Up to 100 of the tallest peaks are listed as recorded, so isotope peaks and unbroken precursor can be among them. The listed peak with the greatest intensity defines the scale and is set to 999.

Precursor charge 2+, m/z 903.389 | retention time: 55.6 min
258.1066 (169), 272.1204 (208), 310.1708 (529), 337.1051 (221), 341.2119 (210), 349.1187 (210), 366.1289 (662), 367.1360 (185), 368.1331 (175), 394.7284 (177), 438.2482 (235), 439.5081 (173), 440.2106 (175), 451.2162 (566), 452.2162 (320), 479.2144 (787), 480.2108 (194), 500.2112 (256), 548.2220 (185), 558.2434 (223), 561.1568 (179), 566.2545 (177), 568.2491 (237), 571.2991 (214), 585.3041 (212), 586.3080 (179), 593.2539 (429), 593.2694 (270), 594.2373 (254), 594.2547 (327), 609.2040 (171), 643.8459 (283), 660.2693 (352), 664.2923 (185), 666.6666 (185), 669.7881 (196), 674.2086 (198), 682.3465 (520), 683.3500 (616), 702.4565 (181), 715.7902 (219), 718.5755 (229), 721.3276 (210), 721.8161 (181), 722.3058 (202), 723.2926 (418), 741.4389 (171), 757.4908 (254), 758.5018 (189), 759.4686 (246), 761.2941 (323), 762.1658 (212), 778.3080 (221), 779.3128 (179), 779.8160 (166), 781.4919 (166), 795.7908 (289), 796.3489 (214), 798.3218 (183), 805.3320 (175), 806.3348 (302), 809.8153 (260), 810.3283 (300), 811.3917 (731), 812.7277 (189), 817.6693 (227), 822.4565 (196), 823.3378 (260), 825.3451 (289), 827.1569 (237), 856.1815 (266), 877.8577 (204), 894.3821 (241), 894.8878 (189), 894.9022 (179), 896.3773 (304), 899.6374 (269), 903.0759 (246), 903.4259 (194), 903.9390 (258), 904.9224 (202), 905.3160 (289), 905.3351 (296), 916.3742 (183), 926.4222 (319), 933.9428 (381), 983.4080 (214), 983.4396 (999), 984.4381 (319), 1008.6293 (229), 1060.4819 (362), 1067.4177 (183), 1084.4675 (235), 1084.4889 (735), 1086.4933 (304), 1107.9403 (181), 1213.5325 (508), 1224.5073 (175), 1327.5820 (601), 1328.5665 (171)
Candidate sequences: {"TC(+47.98)LLNETGDEPFQYK": 0.85}
Elemental formula: C77H116N18O30S
Monoisotopic mass: 1804.7825 Da
Share of listed intensity explained: 38%
Backbone bonds with an ion: 10 of 14
Observed mass: 1804.763 Da
Stretches of unproven order: T1-L3, F12-Q13, Y14-K15
Ions assigned: 310.1708 [y2], 366.1289 [b3], 367.1360 [b3 13C], 451.2162 [a4], 452.2162 [a4 13C], 479.2144 [b4], 585.3041 [y4], 593.2539 [b5], 594.2547 [b5 13C], 664.2923 [y11^2], 682.3465 [y5], 722.3058 [b6], 805.3320 [b7-H2O], 806.3348 [b7-NH3], 811.3917 [y6], 823.3378 [b7], 894.3821 [precursor-H2O^2], 894.8878 [precursor-H2O^2 13C], 894.9022 [precursor-NH3^2], 926.4222 [y7], 983.4396 [y8], 984.4381 [y8 13C], 1084.4889 [y9], 1213.5325 [y10], 1327.5820 [y11]

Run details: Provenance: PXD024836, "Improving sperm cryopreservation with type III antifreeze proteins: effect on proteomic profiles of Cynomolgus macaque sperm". Sample conditions: organism: Macaca fascicularis; material: sperm. Proteins were cut into peptides with trypsin. Tandem mass spectra were obtained on timsTOF Pro.